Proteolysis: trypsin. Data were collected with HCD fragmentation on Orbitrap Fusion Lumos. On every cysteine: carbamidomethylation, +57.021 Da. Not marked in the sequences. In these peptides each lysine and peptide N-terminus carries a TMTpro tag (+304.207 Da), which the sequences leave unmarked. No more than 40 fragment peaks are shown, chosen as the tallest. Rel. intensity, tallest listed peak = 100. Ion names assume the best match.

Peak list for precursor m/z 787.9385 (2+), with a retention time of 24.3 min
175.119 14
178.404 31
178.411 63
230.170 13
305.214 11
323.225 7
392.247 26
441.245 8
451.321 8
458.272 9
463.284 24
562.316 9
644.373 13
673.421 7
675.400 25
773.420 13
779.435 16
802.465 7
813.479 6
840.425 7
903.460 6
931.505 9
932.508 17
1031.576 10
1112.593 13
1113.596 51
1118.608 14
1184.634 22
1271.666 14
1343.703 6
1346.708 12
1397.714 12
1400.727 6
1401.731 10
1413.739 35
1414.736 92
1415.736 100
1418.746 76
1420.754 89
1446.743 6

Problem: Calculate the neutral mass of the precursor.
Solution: 1573.862 Da, found by subtracting 1.00728 from the m/z and multiplying the difference by 2.

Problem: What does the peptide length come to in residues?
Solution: It has 12 residues.

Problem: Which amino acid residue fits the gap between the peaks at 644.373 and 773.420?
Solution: gap=129.047; residue=glutamate (E); residue mass=129.043

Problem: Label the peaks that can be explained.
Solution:
175.12: y1+
458.27: y4+
644.37: y6+
773.42: y7+
1112.59: y10+
392.25: b1+
463.28: b2+
673.42: b4+
802.47: b5+
931.51: b6+
441.25: y4-NH3+
305.21: whole tag

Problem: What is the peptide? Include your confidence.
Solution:
1) SAPIEEVSPVSR	high

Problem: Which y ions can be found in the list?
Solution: y1, y4, y6, y7 and y10.